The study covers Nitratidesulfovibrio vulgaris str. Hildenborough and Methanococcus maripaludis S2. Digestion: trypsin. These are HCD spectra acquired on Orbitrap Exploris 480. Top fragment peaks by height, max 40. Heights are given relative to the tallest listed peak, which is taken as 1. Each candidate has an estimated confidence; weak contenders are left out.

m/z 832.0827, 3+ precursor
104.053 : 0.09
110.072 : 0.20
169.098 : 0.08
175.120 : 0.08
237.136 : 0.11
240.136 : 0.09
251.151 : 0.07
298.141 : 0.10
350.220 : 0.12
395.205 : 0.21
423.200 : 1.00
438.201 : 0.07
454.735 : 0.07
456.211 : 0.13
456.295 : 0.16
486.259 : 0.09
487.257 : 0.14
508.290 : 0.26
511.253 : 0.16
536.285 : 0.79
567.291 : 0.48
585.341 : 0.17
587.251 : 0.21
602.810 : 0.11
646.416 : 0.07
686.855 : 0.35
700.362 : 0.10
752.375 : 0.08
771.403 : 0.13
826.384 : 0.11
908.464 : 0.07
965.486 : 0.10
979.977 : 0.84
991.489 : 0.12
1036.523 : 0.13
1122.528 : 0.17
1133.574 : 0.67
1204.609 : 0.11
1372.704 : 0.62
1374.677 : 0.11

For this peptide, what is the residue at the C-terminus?
Arginine [R].

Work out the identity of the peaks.
| m/z | ion |
|---|---|
| 104.053 | imm M |
| 110.072 | imm H |
| 169.098 | int. PA |
| 175.120 | y1 |
| 237.136 | int. VH |
| 240.136 | int. PAA |
| 251.151 | int. HI |
| 298.141 | int. PEA |
| 350.220 | int. VHI |
| 395.205 | a4 |
| 423.200 | b4 |
| 454.735 | y8^2+ |
| 456.211 | int. PEASA |
| 456.295 | y4 |
| 508.290 | a5 |
| 536.285 | b5 |
| 567.291 | y11^2+ |
| 585.341 | y5 |
| 587.251 | int. PEASAM |
| 602.810 | y12^2+ |
| 686.855 | y14^2+ |
| 700.362 | y6 |
| 752.375 | y15^2+ |
| 771.403 | y7 |
| 908.464 | y8 |
| 965.486 | y9 |
| 979.977 | y20^2+ |
| 991.489 | b10 |
| 1036.523 | y10 |
| 1122.528 | b11 |
| 1133.574 | y11 |
| 1204.609 | y12 |
| 1372.704 | y14 |

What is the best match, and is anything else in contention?
ADVHIPEASAMPAAPAGHADEPAIR [99%]

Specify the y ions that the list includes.
y1, y4, y5, y6, y7, y8, y9, y10, y11, y12, y14, y15 and y20.